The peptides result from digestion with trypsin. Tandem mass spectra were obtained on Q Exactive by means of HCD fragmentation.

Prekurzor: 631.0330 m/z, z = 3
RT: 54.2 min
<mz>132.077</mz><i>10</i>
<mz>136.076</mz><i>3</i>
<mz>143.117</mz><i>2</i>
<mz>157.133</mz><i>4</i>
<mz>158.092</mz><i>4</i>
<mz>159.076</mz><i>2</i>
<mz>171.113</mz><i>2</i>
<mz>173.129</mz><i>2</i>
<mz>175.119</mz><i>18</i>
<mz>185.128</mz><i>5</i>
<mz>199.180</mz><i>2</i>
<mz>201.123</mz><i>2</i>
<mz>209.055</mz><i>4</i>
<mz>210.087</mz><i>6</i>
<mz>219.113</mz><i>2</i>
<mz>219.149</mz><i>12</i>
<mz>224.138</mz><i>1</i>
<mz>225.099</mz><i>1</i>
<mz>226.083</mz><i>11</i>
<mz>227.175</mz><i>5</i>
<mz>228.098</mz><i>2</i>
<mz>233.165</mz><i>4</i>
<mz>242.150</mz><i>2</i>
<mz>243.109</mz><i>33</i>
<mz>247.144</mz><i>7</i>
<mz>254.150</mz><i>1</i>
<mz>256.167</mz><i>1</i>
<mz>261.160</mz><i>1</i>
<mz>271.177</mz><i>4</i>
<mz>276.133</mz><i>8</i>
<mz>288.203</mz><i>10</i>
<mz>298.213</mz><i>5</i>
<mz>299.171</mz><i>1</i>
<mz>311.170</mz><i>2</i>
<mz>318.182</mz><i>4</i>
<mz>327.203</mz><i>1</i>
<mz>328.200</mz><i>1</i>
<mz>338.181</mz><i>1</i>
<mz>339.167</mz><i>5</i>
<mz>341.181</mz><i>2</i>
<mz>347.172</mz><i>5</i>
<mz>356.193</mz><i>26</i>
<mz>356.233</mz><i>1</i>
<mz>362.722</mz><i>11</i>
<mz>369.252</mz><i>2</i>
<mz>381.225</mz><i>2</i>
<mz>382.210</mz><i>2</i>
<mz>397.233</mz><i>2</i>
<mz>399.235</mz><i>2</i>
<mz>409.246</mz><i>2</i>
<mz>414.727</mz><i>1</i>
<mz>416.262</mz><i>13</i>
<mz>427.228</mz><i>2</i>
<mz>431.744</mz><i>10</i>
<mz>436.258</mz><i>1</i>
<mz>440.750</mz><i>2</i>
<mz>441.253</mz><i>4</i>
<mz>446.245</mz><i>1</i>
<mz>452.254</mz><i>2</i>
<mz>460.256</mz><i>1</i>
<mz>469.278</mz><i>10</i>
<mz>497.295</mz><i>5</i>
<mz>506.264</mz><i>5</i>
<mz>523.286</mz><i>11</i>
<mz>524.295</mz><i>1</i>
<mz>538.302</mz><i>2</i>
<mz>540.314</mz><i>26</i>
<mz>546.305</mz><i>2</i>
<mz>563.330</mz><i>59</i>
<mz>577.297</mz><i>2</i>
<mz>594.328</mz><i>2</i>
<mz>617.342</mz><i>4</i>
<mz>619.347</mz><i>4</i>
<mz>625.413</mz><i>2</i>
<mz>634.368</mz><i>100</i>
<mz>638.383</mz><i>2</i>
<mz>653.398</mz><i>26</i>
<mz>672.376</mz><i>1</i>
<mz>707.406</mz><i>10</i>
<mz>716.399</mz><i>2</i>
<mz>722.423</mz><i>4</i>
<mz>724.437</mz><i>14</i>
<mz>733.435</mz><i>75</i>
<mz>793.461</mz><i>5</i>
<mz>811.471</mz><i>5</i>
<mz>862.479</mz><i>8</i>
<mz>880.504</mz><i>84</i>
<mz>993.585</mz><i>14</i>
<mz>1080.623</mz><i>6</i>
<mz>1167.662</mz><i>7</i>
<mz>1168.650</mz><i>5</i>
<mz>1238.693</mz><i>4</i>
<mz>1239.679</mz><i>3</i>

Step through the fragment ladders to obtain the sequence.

For precursor m/z 631.0330 and charge 3+: neutral mass 1890.077 Da.

y series read C-terminus first; origin at water plus a proton (19.018):
y1 175.119: +156.101 = R
y2 288.203: +113.084 = L/I
y3 416.262: +128.059 = Q
y4 563.330: +147.068 = F
y5 634.368: +71.038 = A
y6 733.435: +99.067 = V
y7 880.504: +147.069 = F
y8 993.585: +113.081 = L/I
y9 1080.623: +87.038 = S
y10 1167.662: +87.039 = S
y11 1238.693: +71.031 = A
Delta mass, final y ion to intact peptide (MH+): 652.39 = unidentified residues

b ions read from the N-terminal end; the starting point is a proton (1.007):
b2 243.109: +242.102 = a gap consistent with N + Q
b3 356.193: +113.084 = L/I
b4 469.278: +113.085 = L/I
b5 540.314: +71.036 = A
b6 653.398: +113.084 = L/I
b7 724.437: +71.039 = A
b8 811.471: +87.034 = S

These singly charged ions give only part of the sequence: (242.102 Da)LLALASSLFVAFQLR. L = Leu or Ile.

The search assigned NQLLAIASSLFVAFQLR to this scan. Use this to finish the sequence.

242.102 Da is NQ, whose residues add up to 242.102.
Calculated mass 1890.073 Da; observed 1890.077 Da.

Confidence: 99%
Peak assignments: 143.117 is internal VA-28, 157.133 is internal LA-28, 158.092 is y1-17, 159.076 is internal AS, 171.113 is internal VA, 173.129 is internal SL-28, 175.119 is y1, 185.128 is internal LA, 199.180 is internal LL-28, 201.123 is internal SL, 219.113 is internal AF, 219.149 is internal FV-28, 225.099 is b2-18, 226.083 is b2-17, 227.175 is internal LL, 233.165 is internal LF-28, 242.150 is internal QL, 243.109 is b2, 247.144 is internal FV, 256.167 is internal AIA, 261.160 is internal LF, 271.177 is y2-17, 276.133 is internal FQ, 288.203 is y2, 298.213 is internal LLA, 318.182 is internal FVA, 328.200 is a3, 338.181 is b3-18, 339.167 is b3-17, 347.172 is internal AFQ, 356.193 is b3, 369.252 is internal LAIA, 399.235 is y3-17, 416.262 is y3, 452.254 is b4-17, 460.256 is internal AFQL, 469.278 is b4, 497.295 is y8^2, 523.286 is b5-17, 540.314 is b5, 546.305 is y4-17, 563.330 is y4, 617.342 is y5-17, 634.368 is y5, 653.398 is b6, 707.406 is b7-17, 724.437 is b7, 733.435 is y6, 793.461 is b8-18, 811.471 is b8, 880.504 is y7, 993.585 is y8, 1080.623 is y9, 1167.662 is y10, 1238.693 is y11